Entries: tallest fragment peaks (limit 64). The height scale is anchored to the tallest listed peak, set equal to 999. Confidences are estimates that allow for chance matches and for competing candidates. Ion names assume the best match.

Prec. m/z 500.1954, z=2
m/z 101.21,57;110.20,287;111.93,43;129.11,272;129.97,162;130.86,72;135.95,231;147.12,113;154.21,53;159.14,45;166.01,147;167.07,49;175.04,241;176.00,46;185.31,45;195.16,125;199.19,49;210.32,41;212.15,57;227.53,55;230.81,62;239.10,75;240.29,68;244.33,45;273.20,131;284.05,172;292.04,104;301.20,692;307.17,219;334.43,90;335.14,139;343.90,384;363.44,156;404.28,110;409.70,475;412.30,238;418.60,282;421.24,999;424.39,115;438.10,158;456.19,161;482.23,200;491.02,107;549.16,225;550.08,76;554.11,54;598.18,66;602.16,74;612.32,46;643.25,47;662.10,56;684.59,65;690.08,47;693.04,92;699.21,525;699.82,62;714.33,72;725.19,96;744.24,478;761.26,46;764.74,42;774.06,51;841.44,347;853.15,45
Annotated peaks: {"421.24": "y3-17", "301.20": "b2", "699.21": "y5", "409.70": "y6-18^2", "110.20": "H immonium", "129.11": "y1-18", "307.17": "y2", "438.10": "y3", "273.20": "a2", "147.12": "y1", "491.02": "precursor-18^2", "693.04": "b5", "598.18": "y4", "853.15": "b6"}
Top candidate: YHTC(+57.02)MC(+57.02)K
Certainty: 0.99
Modified residues: carbamidomethylation on C4 and carbamidomethylation on C6; Formula: C40H62N12O12S3; Calculated mass: 998.3772 Da; Share of listed intensity explained: 42%; Backbone bonds with an ion: 5 of 6; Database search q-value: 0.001

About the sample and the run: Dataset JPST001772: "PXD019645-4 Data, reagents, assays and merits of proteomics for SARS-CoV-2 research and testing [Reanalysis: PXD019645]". The proteins underwent trypsin digestion. These spectra were measured on Orbitrap Fusion Lumos. Fragments were measured at unit resolution, so match them within 0.5 m/z.